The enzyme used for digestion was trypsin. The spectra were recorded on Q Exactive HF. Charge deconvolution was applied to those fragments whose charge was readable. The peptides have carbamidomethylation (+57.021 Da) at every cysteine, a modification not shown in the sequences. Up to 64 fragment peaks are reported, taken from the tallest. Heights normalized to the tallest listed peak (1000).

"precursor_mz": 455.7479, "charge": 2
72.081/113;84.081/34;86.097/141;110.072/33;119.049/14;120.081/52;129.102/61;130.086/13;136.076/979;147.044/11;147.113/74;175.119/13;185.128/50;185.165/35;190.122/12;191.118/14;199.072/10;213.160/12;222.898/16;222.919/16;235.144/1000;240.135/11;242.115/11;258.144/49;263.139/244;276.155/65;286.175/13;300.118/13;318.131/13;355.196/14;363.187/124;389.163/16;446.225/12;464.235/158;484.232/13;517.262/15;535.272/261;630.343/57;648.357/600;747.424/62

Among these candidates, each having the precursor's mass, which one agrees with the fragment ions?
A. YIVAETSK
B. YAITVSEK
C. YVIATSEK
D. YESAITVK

Option C. The b and y ion matches total 4 for A, 4 for B, 8 for C and 2 for D.

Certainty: high, 99%
Peak annotations: y1 147.113 | y2 276.155 | y3 363.187 | y4 464.235 | y5 535.272 | y6 648.357 | y7 747.424 | b2 263.139 | y1-H2O 129.102 | y1-NH3 130.086 | y2-H2O 258.144 | y4-H2O 446.225 | y5-H2O 517.262 | y6-H2O 630.343 | a2 235.144 | int IA 185.128 | int VI-CO 185.165 | int VI 213.160 | int IAT 286.175 | int TSE-H2O 300.118 | int TSE 318.131 | int ATSE 389.163 | imm. V 72.081 | imm. K-NH3 84.081 | imm. L/I 86.097 | imm. Y 136.076